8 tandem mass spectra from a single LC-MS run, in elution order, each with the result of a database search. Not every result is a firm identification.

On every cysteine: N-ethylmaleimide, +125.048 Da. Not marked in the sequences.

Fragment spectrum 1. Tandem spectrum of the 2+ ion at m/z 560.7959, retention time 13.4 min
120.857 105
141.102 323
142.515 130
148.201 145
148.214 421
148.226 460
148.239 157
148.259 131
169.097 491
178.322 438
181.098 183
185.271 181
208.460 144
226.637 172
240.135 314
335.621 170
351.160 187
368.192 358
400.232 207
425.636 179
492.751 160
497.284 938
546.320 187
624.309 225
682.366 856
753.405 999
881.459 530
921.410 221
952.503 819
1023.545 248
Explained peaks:
* 400.232 = y(3) +PQR
* 497.284 = y(4) +P
* 682.366 = y(6) +GQ
* 753.405 = y(7) +A
* 881.459 = y(8) +Q
* 952.503 = y(9) +A
* 1023.545 = y(10) +A
* 169.097 = b(2) +PA
* 240.135 = b(3) +A
* 368.192 = b(4) +Q
* 624.309 = b(7) +AGQ
* 141.102 = a(2)
Top hit: PAAQAGQPPQR - confident, 99%
Chemical formula: C47H77N17O15
Explained intensity: 63%
Observed mass: 1119.577 Da

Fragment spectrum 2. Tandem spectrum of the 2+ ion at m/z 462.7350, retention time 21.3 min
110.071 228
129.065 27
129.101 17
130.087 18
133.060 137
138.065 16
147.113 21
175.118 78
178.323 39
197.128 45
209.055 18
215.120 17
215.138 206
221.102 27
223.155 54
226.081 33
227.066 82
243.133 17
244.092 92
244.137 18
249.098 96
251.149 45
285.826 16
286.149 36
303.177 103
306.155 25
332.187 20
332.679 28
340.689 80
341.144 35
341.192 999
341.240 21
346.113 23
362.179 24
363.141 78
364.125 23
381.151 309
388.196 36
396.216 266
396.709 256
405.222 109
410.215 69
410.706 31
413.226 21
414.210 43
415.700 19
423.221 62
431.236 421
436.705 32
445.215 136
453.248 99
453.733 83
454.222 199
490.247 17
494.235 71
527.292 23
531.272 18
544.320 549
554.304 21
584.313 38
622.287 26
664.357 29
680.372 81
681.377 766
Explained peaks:
* 175.118 = y(1) +R
* 303.177 = y(2) +Q
* 431.236 = y(3) +Q
* 544.320 = y(4) +I
* 681.377 = y(5) +H
* 341.192 = y(5)++
* 405.222 = y(6)++ +Q
* 244.092 = b(2) +DQ
* 381.151 = b(3) +H
* 494.235 = b(4) +I
* 286.149 = y(2)-NH3
* 413.226 = y(3)-H2O
* 414.210 = y(3)-NH3
* 527.292 = y(4)-NH3
* 664.357 = y(5)-NH3
* 332.679 = y(5)-NH3++
* 396.709 = y(6)-NH3++
* 226.081 = b(2)-H2O
* 227.066 = b(2)-NH3
* 363.141 = b(3)-H2O
* 364.125 = b(3)-NH3
* 453.733 = parent-H2O++
* 454.222 = parent-NH3++
* 223.155 = internal-HI-CO
* 251.149 = internal-HI
* 110.071 = imm. H
Top hit: DQHIQQR - confident, 99%
Chemical formula: C37H61N15O13
Explained intensity: 71%
Observed mass: 923.455 Da

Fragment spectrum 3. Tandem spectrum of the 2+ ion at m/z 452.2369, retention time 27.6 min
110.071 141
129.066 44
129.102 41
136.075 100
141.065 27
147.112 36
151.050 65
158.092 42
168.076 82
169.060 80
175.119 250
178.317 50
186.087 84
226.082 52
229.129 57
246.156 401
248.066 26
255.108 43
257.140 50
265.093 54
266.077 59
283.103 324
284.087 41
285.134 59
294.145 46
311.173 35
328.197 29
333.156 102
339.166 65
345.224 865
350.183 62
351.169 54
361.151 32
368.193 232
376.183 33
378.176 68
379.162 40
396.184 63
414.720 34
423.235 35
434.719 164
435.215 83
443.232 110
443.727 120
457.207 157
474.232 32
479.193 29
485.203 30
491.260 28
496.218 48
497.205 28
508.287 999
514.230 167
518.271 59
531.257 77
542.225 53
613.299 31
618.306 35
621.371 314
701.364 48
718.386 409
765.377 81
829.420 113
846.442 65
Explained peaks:
* 175.119 = y(1) +R
* 246.156 = y(2) +A
* 345.224 = y(3) +V
* 508.287 = y(4) +Y
* 621.371 = y(5) +L
* 718.386 = y(6) +N[Ammonia-loss]
* 846.442 = y(7) +Q
* 186.087 = b(2) +GQ
* 283.103 = b(3) +N[Ammonia-loss]
* 396.184 = b(4) +L
* 229.129 = y(2)-NH3
* 328.197 = y(3)-NH3
* 491.260 = y(4)-NH3
* 701.364 = y(6)-NH3
* 829.420 = y(7)-NH3
* 168.076 = b(2)-H2O
* 169.060 = b(2)-NH3
* 265.093 = b(3)-H2O
* 266.077 = b(3)-NH3
* 378.176 = b(4)-H2O
* 379.162 = b(4)-NH3
* 542.225 = b(5)-NH3
* 158.092 = a(2)
* 255.108 = a(3)
* 368.193 = a(4)
* 443.232 = parent-H2O++
* 443.727 = parent-NH3++
* 226.082 = internal-QN[Ammonia-loss]
* 339.166 = internal-QN[Ammonia-loss]L
* 136.075 = imm. Y
Top hit: GQN[Ammonia-loss]LYVAR - leaning, 75%
Observed mass: 902.459 Da

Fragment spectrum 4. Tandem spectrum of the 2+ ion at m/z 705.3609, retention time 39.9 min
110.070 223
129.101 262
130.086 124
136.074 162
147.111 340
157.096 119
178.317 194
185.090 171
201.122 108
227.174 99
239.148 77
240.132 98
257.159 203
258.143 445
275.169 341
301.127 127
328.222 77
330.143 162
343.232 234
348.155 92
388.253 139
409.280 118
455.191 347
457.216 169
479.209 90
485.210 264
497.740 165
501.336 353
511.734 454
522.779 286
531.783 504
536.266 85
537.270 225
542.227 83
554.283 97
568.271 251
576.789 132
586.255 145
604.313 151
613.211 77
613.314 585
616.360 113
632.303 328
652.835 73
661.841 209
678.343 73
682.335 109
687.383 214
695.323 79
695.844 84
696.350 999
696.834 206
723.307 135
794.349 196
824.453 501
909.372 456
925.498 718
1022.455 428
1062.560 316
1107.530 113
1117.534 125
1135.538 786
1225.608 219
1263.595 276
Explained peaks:
* 147.111 = y(1) +K
* 275.169 = y(2) +Q
* 388.253 = y(3) +L
* 501.336 = y(4) +L
* 616.360 = y(5) +D
* 824.453 = y(7) +HA
* 925.498 = y(8) +T
* 1062.560 = y(9) +H
* 531.783 = y(9)++
* 1225.608 = y(10) +Y
* 613.314 = y(10)++
* 661.841 = y(11)++ +P
* 185.090 = b(2) +SP
* 348.155 = b(3) +Y
* 485.210 = b(4) +H
* 586.255 = b(5) +T
* 723.307 = b(6) +H
* 794.349 = b(7) +A
* 909.372 = b(8) +D
* 455.191 = b(8)++
* 1022.455 = b(9) +L
* 511.734 = b(9)++
* 1135.538 = b(10) +L
* 568.271 = b(10)++
* 1263.595 = b(11) +Q
* 632.303 = b(11)++
* 129.101 = y(1)-H2O
* 130.086 = y(1)-NH3
* 257.159 = y(2)-H2O
* 258.143 = y(2)-NH3
* 522.779 = y(9)-H2O++
* 604.313 = y(10)-H2O++
* 652.835 = y(11)-H2O++
* 330.143 = b(3)-H2O
* 1117.534 = b(10)-H2O
* 157.096 = a(2)
* 457.216 = a(4)
* 695.323 = a(6)
* 696.350 = parent-H2O++
* 696.834 = parent-NH3++
* 227.174 = internal-LL
* 301.127 = internal-YH
* 110.070 = imm. H
* 136.074 = imm. Y
Top hit: SPYHTHADLLQK - confident, 99%
Chemical formula: C63H96N18O19
Explained intensity: 84%
Observed mass: 1408.707 Da

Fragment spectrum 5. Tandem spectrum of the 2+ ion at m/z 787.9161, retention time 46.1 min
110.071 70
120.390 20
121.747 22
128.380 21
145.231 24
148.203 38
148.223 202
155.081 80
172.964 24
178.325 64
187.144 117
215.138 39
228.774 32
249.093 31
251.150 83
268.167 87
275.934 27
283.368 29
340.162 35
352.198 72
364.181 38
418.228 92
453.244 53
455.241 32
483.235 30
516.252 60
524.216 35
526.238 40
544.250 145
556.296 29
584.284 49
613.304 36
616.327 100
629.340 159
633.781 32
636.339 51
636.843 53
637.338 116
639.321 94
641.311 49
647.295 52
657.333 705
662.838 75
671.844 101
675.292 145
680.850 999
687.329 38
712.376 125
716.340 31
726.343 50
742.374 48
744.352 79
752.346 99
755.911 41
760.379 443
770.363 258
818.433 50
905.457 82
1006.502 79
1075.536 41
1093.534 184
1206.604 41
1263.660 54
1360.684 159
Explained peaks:
* 418.228 = y(4)
* 616.327 = y(6) +PT
* 905.457 = y(9) +STT
* 1006.502 = y(10) +T
* 1093.534 = y(11) +S
* 1360.684 = y(14) +PGL
* 680.850 = y(14)++
* 215.138 = b(2) +TI
* 671.844 = y(14)-H2O++
* 187.144 = a(2)
* 268.167 = internal-IPG
Top hit: TIPGLSTSTTPTPSSK - confident, 99%
Chemical formula: C67H115N17O26
Explained intensity: 32%
Observed mass: 1573.818 Da

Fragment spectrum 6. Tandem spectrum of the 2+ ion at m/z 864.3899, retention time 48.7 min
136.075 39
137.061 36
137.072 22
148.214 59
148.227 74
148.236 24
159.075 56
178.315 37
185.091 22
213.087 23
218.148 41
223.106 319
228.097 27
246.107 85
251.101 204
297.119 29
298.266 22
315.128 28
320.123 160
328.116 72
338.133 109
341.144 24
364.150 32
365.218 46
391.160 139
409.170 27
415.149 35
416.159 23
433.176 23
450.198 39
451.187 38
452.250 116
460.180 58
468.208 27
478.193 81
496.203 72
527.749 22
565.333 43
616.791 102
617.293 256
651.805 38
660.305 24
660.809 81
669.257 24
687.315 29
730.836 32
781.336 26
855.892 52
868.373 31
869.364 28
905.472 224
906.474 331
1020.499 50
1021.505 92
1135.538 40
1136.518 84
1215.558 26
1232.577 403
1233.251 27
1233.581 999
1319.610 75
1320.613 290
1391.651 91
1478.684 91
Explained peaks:
* 218.148 = y(2) +AK
* 365.218 = y(3) +F
* 452.250 = y(4) +S
* 565.333 = y(5) +I
* 905.472 = y(8) +PNE
* 1020.499 = y(9) +D
* 1232.577 = y(11) +PD
* 616.791 = y(11)++
* 1319.610 = y(12) +S
* 660.305 = y(12)++
* 251.101 = b(2) +SY
* 338.133 = b(3) +S
* 409.170 = b(4) +A
* 496.203 = b(5) +S
* 1215.558 = y(11)-NH3
* 687.315 = y(13)-NH3++
* 730.836 = y(14)-NH3++
* 320.123 = b(3)-H2O
* 391.160 = b(4)-H2O
* 478.193 = b(5)-H2O
* 223.106 = a(2)
* 468.208 = a(5)
* 159.075 = internal-SA
* 185.091 = internal-SP
* 213.087 = internal-PD
* 228.097 = internal-SAS-H2O
* 246.107 = internal-SAS
* 328.116 = internal-PDD
* 341.144 = internal-PNE
* 136.075 = imm. Y
Top hit: SYSASPDDPNEISFAK - confident, 99%
Chemical formula: C75H110N18O29
Explained intensity: 46%
Observed mass: 1726.765 Da

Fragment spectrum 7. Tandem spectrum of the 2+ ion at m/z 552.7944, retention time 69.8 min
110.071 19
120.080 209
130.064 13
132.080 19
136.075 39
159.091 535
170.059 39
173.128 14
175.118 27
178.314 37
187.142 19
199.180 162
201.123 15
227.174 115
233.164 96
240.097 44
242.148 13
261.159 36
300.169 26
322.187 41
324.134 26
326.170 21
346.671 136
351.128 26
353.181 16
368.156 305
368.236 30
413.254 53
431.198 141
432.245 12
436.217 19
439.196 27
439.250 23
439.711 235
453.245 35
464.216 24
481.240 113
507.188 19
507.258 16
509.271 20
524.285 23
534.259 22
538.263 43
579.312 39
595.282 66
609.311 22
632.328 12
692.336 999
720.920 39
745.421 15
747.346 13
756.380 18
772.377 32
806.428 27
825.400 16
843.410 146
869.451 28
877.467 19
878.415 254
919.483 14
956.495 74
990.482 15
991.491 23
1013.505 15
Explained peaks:
* 175.118 = y(1) +R
* 322.187 = y(2) +F
* 538.263 = y(4) +SE
* 595.282 = y(5) +G
* 692.336 = y(6) +P
* 346.671 = y(6)++
* 878.415 = y(7) +W
* 439.711 = y(7)++
* 991.491 = y(8) +L
* 227.174 = b(2) +LL
* 413.254 = b(3) +W
* 431.198 = y(7)-NH3++
* 199.180 = a(2)
* 300.169 = internal-LW
* 120.080 = imm. F
* 159.091 = imm. W
Top hit: LLWPGSEFR - confident, 99%
Chemical formula: C53H77N13O13
Explained intensity: 64%
Species: Rhodotorula toruloides
Observed mass: 1103.574 Da

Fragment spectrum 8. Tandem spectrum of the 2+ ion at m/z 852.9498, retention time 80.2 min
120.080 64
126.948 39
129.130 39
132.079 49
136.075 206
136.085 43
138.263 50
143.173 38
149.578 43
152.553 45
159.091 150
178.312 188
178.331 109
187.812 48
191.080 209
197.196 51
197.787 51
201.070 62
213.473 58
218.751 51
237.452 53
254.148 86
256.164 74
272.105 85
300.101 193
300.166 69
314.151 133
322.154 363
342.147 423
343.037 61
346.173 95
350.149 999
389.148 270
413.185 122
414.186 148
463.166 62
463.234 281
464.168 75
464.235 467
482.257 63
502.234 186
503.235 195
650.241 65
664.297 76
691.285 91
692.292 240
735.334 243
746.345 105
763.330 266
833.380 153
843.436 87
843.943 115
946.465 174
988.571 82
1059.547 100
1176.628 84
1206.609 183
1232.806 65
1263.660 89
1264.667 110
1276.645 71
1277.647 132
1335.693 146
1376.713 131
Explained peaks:
* 746.345 = y(7)
* 833.380 = y(8) +S
* 946.465 = y(9) +I
* 1059.547 = y(10) +I
* 1206.609 = y(11) +F
* 1277.647 = y(12) +A
* 1376.713 = y(13) +V
* 482.257 = b(5)-NH3
* 843.943 = parent-H2O++
* 120.080 = imm. F
* 136.075 = imm. Y
Top hit: QTVVAFIISPAATHSY - fairly confident, 90%
Chemical formula: C79H121N19O23
Explained intensity: 16%
Observed mass: 1703.885 Da

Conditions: The study covers Yarrowia lipolytica and Rhodotorula toruloides. Sample conditions: strain: IFO0880; material: cells; method: label-free data-dependent acquisition, Orbitrap Fusion Lumos. The proteins underwent trypsin digestion. Fragmentation by HCD.